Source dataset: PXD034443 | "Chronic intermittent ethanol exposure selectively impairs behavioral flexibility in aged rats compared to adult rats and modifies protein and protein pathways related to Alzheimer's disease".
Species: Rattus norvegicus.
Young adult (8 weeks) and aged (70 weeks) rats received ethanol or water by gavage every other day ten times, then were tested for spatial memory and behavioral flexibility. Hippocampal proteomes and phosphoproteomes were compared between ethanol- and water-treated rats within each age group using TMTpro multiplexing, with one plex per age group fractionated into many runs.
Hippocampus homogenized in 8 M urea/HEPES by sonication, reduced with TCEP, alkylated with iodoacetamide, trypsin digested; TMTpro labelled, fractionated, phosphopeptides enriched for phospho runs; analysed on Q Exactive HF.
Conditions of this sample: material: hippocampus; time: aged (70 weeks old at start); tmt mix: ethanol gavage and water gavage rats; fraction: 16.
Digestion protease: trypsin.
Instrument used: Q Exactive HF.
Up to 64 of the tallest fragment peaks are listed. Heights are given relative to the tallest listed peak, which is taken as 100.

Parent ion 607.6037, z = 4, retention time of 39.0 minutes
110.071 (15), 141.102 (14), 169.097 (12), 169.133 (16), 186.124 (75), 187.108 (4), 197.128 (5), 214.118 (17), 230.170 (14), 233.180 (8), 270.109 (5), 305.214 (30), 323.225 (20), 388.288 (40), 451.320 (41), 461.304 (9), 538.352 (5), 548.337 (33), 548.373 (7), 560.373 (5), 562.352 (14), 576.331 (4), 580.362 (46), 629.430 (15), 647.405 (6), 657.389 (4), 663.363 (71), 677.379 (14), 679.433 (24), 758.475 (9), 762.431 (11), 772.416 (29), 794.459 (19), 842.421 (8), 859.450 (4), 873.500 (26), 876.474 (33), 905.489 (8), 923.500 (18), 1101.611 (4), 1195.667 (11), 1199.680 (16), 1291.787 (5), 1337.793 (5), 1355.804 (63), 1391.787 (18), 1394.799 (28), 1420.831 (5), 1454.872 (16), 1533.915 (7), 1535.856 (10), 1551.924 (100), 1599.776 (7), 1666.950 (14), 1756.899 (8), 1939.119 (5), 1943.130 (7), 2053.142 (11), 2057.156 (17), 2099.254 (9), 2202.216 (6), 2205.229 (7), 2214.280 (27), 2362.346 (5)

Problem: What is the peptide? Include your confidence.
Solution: NVDK[TMTpro]DPVK[TMTpro]EDVEK[TMTpro]
Match probability: 0.99
Lower-ranked matches: -

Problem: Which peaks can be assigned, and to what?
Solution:
451.320: y1
580.362: y2
679.433: y3
794.459: y4
923.500: y5
1355.804: y6
1454.872: y7
1551.924: y8
1666.950: y9
2099.254: y10
2214.280: y11
214.118: b2
876.474: b5
562.352: y2-H2O
905.489: y5-H2O
1337.793: y6-H2O
1533.915: y8-H2O
859.450: b5-NH3
186.124: a2
169.133: int. PV-CO
197.128: int. PV
548.337: int. DK[TMTpro]
629.430: int. PVK[TMTpro]
647.405: int. VDK[TMTpro]
663.363: int. DK[TMTpro]D
677.379: int. K[TMTpro]ED
758.475: int. PVK[TMTpro]E
762.431: int. VDK[TMTpro]D
873.500: int. PVK[TMTpro]ED
305.214: intact tag